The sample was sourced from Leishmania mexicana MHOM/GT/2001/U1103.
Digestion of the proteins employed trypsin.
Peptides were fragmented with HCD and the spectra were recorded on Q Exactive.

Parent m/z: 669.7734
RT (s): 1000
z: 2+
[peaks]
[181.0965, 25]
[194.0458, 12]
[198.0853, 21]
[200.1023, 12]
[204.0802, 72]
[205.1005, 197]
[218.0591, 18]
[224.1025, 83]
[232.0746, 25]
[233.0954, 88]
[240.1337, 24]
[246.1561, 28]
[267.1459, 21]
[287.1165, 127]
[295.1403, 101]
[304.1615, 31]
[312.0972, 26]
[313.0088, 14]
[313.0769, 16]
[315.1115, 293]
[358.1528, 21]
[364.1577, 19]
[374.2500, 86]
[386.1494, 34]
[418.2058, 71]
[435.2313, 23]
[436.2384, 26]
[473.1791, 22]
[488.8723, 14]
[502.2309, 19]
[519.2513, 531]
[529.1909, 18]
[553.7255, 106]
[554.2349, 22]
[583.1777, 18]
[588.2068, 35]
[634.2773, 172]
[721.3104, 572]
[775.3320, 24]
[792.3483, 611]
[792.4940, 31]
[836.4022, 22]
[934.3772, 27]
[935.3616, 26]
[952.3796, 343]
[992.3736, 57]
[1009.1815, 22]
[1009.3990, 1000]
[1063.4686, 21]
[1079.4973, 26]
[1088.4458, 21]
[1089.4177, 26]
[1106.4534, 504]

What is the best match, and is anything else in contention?
1. MTPGC(+57.02)ASDTNER [very strong, 99%]

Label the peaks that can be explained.
- 304.1615: y2 +ER
- 418.2058: y3 +N
- 519.2513: y4 +T
- 634.2773: y5 +D
- 721.3104: y6 +S
- 792.3483: y7 +A
- 952.3796: y8 +C(+57.02)
- 1009.3990: y9 +G
- 1106.4534: y10 +P
- 553.7255: y10 2+
- 233.0954: b2 +MT
- 502.2309: y4-NH3
- 992.3736: y9-NH3
- 1088.4458: y10-H2O
- 1089.4177: y10-NH3
- 529.1909: b5-H2O
- 205.1005: a2
- 204.0802: int(C(+57.02)A-CO)
- 218.0591: int(GC(+57.02))
- 232.0746: int(C(+57.02)A)
- 315.1115: int(PGC(+57.02))
- 386.1494: int(PGC(+57.02)A)
- 473.1791: int(PGC(+57.02)AS)
- 588.2068: int(PGC(+57.02)ASD)

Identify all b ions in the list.
b2.